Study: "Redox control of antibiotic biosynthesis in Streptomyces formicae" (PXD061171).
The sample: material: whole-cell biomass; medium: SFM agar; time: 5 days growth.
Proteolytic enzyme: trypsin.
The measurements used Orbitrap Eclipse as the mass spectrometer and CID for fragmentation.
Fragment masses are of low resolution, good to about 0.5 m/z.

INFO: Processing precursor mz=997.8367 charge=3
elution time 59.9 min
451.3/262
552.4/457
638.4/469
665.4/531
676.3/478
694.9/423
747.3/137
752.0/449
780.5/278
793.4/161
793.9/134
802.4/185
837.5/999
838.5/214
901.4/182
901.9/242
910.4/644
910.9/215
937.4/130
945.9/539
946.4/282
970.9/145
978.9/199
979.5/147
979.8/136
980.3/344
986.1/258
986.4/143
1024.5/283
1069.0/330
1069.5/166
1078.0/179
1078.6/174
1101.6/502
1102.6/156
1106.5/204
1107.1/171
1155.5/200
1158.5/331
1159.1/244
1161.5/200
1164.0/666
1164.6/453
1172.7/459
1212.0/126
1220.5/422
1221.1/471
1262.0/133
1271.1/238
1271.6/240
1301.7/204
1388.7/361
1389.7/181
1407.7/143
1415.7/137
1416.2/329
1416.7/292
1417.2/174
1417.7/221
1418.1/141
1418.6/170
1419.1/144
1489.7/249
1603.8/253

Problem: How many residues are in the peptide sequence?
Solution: It has 23 residues.

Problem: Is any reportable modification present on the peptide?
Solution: Yes, this peptide carries a TMTpro tag on the N-terminus and a TMTpro tag on K23.

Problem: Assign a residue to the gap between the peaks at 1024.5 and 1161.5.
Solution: A residue mass of 137.1, that of histidine (H), matches the observed gap of 137.0.

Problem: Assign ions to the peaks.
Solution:
451.3	y1
552.4	y2
665.4	y3
780.5	y4
837.5	y5
1101.6	y7
1172.7	y8
1301.7	y9
1489.7	y11
1158.5	y18 2+
676.3	b5
747.3	b6
1024.5	b8
1161.5	b9
638.4	b10 2+
752.0	b12 2+
945.9	b16 2+
1078.0	b18 2+
1106.5	b19 2+
1164.0	b20 2+
1220.5	b21 2+
1271.1	b22 2+
901.4	b15-H2O 2+
1069.0	b18-H2O 2+
694.9	b11 2+ or y16 3+
793.4	b13-H2O 2+ or y12-H2O 2+
802.4	y12 2+ or b13 2+
910.4	b7 or b15 2+
937.4	b16-NH3 2+ or b16-H2O 2+
1212.0	b21-NH3 2+ or b21-H2O 2+
1388.7	y10 or b11
1603.8	y12 or b13
838.5	y5 isotope
1102.6	y7 isotope

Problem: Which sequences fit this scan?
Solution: [TMTpro]-GAGADAYNHNLNTSEATYGDITK[TMTpro] - confident

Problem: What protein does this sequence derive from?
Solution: Biotin synthase (bioB, A0A291Q0Y7), residues 158 to 180.

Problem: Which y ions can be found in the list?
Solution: y1, y2, y3, y4, y5, y7, y8, y9, y11 and y18.